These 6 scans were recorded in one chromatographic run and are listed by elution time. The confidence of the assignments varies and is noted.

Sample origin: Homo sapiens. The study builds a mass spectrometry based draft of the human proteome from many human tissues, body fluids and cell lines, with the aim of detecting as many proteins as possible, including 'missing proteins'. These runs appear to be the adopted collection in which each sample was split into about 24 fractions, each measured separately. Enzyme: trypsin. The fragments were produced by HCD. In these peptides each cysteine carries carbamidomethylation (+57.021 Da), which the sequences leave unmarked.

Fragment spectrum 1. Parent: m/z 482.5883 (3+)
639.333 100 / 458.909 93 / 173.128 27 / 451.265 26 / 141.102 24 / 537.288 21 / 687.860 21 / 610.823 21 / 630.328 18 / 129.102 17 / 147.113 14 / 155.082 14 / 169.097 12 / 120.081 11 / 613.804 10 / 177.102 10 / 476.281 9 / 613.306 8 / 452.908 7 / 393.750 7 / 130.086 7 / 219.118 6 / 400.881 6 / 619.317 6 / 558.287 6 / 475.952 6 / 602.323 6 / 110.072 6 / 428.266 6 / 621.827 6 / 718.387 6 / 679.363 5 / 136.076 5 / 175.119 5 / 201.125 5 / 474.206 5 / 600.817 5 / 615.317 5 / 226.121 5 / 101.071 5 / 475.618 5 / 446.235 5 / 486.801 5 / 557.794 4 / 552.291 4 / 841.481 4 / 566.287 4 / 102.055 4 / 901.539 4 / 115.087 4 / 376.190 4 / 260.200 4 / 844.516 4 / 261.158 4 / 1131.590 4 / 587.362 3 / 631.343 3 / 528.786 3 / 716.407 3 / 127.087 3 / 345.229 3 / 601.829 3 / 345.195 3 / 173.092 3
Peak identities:
  147.113 y1 +K
  260.200 y2 +L
  393.750 y6^2
  451.265 y7^2 +N(deam)
  537.288 y9^2 +GD
  610.823 y10^2 +F
  639.333 y11^2 +G
  687.860 y12^2 +P
  458.909 y12^3
  169.097 b2 +AP
  226.121 b3 +G
  129.102 y1-H2O
  130.086 y1-NH3
  630.328 y11-H2O^2
  141.102 a2
  127.087 PG-CO internal
  155.082 PG internal
  101.071 immonium Q
  120.081 immonium F
Peptide candidates:
1) APGFGDN(deam)RKNQLK (more likely than not, 80%)
2) APGFGDNRKN(deam)QLK (less likely, 10%)
3) APGFGDNRKNQ(deam)LK (less likely, 5%)

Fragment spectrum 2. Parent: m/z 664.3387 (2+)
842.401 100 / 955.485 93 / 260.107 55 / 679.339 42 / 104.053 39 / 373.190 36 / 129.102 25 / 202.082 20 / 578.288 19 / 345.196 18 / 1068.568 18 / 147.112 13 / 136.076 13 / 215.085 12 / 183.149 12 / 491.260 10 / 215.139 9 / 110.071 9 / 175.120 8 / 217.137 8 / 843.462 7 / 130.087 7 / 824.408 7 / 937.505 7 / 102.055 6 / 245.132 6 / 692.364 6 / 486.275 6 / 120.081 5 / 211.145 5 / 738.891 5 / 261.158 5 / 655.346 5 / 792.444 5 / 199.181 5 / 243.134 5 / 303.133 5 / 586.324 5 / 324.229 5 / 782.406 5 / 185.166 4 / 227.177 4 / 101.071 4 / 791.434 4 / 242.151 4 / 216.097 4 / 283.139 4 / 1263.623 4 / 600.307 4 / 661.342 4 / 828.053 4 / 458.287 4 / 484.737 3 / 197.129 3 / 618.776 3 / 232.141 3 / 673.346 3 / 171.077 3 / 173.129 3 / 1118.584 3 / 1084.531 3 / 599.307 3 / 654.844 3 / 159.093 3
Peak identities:
  175.120 y1 +R
  232.141 y2 +G
  491.260 y5 +GTT
  578.288 y6 +S
  679.339 y7 +T
  842.401 y8 +Y
  955.485 y9 +I
  1068.568 y10 +I
  600.307 y11^2 +M
  260.107 b3 +GAM
  373.190 b4 +I
  486.275 b5 +I
  101.071 a2
  345.196 a4
  199.181 II-CO internal
  217.137 MI-CO internal
  227.177 II internal
  245.132 MI internal
  104.053 immonium M
  136.076 immonium Y
Peptide candidates:
1) GAMIIYTSGTTGR (almost certain, 99%)
Calculated monoisotopic mass: 1326.6602 Da; Precursor error: +2.0 ppm; Bond coverage: 9 of 12; Order not fixed by the main ion series: G1-A2, G9-T11

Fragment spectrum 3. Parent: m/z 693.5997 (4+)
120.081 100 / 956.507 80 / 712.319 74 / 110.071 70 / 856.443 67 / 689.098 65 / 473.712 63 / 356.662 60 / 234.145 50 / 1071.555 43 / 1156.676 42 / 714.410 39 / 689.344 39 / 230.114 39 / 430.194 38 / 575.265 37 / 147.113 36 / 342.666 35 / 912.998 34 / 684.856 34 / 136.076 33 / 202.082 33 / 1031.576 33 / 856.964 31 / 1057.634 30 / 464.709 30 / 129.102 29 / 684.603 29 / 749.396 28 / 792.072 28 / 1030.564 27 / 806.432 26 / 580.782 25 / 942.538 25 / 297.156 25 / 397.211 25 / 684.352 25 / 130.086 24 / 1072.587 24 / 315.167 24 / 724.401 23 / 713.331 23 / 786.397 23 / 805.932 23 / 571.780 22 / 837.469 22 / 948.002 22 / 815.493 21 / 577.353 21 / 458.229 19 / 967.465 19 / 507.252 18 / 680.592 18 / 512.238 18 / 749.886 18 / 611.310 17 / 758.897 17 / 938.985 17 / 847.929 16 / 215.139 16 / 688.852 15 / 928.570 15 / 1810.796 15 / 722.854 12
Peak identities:
  147.113 y1 +K
  234.145 y2 +S
  397.211 y3 +Y
  512.238 y4 +D
  611.310 y5 +V
  724.401 y6 +L
  837.469 y7 +I
  1031.576 y9 +GH
  749.396 y13^2
  805.932 y14^2 +L
  856.443 y15^2 +T
  912.998 y16^2 +L
  956.507 y17^2 +S
  129.102 y1-H2O
  130.086 y1-NH3
  297.156 y5-H2O^2
  847.929 y15-NH3^2
  948.002 y17-NH3^2
  689.098 precursor-H2O^4
  689.344 precursor-NH3^4
  110.071 immonium H
  120.081 immonium F
  136.076 immonium Y
  806.432 y14^2 M+1
Peptide candidates:
1) (carb)-DRFNHFSLTLNTNHGHILVDYSK (almost certain, 99%)
Calculated monoisotopic mass: 2770.3576 Da; Precursor error: +4.4 ppm; Bond coverage: 13 of 22; Order not fixed by the main ion series: D1-F6, N11-H14, G15-H16

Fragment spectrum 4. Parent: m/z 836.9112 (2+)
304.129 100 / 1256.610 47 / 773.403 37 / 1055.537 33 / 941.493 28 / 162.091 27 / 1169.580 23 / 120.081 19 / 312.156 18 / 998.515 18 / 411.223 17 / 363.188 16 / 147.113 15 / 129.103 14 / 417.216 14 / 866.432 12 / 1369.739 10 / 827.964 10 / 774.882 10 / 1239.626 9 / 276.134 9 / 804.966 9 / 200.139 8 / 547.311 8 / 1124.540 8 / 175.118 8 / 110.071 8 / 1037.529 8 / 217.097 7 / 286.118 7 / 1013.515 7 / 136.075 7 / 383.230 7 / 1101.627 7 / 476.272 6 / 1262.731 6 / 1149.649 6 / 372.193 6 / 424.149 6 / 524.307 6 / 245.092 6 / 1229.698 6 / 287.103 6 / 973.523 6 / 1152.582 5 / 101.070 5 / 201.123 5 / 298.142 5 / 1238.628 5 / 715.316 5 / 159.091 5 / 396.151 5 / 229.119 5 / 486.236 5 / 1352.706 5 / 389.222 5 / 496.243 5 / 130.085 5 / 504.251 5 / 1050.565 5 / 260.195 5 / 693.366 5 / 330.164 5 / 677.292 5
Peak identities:
  147.113 y1 +K
  363.188 y3 +TD
  476.272 y4 +I
  547.311 y5 +A
  773.403 y7 +PE
  941.493 y9 +PA
  998.515 y10 +G
  1055.537 y11 +G
  1169.580 y12 +N
  1256.610 y13 +S
  304.129 b2 +(ac)-FN
  417.216 b3 +I
  504.251 b4 +S
  129.103 y1-H2O
  130.085 y1-NH3
  1037.529 y11-H2O
  286.118 b2-H2O
  287.103 b2-NH3
  486.236 b4-H2O
  162.091 a1
  276.134 a2
  389.222 a3
  201.123 IS internal
  298.142 APE internal
  312.156 ITD-H2O internal
  330.164 ITD internal
  411.223 PEAI internal
  120.081 immonium F
Peptide candidates:
1) (ac)-FNISNGGPAPEAITDK (almost certain, 99%)
Calculated monoisotopic mass: 1671.8104 Da; Precursor error: -1.5 ppm; Bond coverage: 11 of 15; Order not fixed by the main ion series: F1-N2, P8-A9, P10-E11, T14-D15

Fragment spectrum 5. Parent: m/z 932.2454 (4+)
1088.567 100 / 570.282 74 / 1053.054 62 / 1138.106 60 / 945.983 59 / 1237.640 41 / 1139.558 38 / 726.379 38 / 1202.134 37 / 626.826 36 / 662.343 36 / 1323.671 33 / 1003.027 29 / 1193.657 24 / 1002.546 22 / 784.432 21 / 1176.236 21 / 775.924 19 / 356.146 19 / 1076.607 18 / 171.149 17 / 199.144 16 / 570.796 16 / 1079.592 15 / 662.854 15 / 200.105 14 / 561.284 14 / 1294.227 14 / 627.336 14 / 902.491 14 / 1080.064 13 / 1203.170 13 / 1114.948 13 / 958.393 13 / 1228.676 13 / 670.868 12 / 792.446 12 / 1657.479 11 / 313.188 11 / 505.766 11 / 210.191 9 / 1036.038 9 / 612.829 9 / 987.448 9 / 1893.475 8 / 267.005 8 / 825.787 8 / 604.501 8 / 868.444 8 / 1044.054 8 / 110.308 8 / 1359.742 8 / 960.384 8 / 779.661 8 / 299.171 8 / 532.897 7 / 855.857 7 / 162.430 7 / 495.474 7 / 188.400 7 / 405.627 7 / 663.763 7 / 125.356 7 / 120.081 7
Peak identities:
  945.983 y18^2
  1053.054 y20^2 +TI
  1088.567 y21^2 +A
  1138.106 y22^2 +V
  1202.134 y23^2 +Q
  1237.640 y24^2 +A
  784.432 b7
  505.766 b9^2 +PE
  1139.558 b10 +E
  570.282 b10^2
  626.826 b11^2 +I
  1323.671 b12 +A
  662.343 b12^2
  726.379 b13^2 +Q
  1044.054 y20-H2O^2
  1080.064 y21-NH3^2
  561.284 b10-H2O^2
  200.105 AQ internal
  299.171 AQV internal
  313.188 SKP internal
  356.146 PEE internal
Peptide candidates:
1) (ac)-QSKPVTTPEEIAQVATISANGDKEIGNIISDAMKK (highly likely, 90%)
Calculated monoisotopic mass: 3724.9193 Da; Precursor error: +8.9 ppm; Bond coverage: 9 of 34; Order not fixed by the main ion series: Q1-T7, P8-E9, T16-I17, S18-K35

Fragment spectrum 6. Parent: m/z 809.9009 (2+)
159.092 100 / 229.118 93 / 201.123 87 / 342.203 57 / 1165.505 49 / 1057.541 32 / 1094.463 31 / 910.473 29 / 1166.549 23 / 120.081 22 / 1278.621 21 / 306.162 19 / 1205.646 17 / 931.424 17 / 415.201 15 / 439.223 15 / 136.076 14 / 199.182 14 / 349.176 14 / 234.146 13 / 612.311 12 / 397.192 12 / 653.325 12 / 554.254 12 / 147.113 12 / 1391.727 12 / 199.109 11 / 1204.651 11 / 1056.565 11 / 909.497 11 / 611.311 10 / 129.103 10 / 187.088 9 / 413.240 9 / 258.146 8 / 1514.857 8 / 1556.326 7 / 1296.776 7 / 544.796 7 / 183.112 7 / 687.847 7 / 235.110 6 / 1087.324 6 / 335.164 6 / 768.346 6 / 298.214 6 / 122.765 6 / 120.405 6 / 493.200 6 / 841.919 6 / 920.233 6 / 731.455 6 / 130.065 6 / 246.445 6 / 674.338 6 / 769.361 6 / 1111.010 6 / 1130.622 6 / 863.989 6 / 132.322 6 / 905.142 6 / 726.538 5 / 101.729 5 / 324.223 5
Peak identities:
  147.113 y1 +K
  234.146 y2 +S
  349.176 y3 +D
  611.311 y5 +YV
  910.473 y8 +GLQ(deam)
  1057.541 y9 +F
  229.118 b2 +EV
  415.201 b3 +W
  129.103 y1-H2O
  397.192 b3-H2O
  201.123 a2
  120.081 immonium F
  136.076 immonium Y
  159.092 immonium W
Peptide candidates:
1) EVWFFGLQ(deam)YVDSK (more likely than not, 75%)
2) EVWFFGLQYVDSK selected as M+1 (less likely, 15%)